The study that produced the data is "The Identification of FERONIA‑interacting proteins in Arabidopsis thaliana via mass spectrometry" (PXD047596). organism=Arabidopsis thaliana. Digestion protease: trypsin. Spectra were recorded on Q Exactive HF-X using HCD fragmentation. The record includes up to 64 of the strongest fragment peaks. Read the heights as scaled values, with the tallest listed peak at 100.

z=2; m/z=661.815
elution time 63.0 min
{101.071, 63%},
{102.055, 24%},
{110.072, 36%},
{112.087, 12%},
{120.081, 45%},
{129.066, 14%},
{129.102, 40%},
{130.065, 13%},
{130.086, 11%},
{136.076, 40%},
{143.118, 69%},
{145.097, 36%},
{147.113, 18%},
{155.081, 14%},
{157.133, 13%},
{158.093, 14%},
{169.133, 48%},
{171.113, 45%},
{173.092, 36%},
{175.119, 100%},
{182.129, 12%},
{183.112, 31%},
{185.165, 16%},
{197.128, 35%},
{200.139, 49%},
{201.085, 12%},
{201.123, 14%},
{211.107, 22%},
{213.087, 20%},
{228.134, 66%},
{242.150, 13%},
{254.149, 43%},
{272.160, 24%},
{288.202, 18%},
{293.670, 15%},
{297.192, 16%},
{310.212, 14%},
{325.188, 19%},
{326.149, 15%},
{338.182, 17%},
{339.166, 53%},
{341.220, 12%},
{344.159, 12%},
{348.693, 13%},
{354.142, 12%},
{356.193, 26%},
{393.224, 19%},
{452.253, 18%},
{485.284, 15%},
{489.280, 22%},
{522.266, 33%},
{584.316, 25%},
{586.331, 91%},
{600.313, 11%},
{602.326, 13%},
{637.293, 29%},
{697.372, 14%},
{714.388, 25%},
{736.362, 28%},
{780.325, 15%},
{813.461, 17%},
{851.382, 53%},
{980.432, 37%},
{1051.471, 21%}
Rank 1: GLTAEDVN(+0.98)EAFR, probability 99%
Mods: deamidation on N8 | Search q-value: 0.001 | Observed mass: 1321.615 Da | Order taken from the database: G1-L2, A10-F11
Fragment ions:
102.055,imm. E
112.087,imm. R-NH3
120.081,imm. F
143.118,a2
158.093,y1-NH3
171.113,b2
175.119,y1
254.149,b3-H2O
272.160,b3
325.188,b4-H2O
393.224,y3
522.266,y4
637.293,y5
736.362,y6
851.382,y7
980.432,y8
1051.471,y9